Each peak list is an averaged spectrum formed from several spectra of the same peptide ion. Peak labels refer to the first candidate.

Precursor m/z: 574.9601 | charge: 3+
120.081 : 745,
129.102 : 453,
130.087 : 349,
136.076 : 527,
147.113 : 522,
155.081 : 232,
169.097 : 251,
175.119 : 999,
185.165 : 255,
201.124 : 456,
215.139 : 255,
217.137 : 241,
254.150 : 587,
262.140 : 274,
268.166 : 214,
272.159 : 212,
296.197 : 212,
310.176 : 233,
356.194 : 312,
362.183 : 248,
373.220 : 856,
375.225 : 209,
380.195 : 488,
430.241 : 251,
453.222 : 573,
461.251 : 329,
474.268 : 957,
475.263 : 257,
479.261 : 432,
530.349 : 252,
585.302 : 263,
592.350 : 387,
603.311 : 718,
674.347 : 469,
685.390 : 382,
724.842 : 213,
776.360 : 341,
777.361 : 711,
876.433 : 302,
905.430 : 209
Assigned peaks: 175.119 is y1, 373.220 is y3, 474.268 is y4, 603.311 is y5, 674.347 is y6, 380.195 is b3, 479.261 is b4, 592.350 is b5, 356.194 is y3-NH3, 585.302 is y5-H2O, 362.183 is b3-H2O, 461.251 is b4-H2O, 215.139 is a2, 475.263 is y4 13C
Likeliest peptide: ELHVLLNDDAETPTR
Posterior probability: 0.99
Lower-ranked matches: none
Chemical formula: C73H119N21O27
Matched intensity: 43%
Bonds covered: 8 of 14
Source protein: Glutaredoxin 2 (grxB, P0AC59)
Location: 27-41

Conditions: The sample analysed here came from Escherichia coli. The data were collected using HCD fragmentation.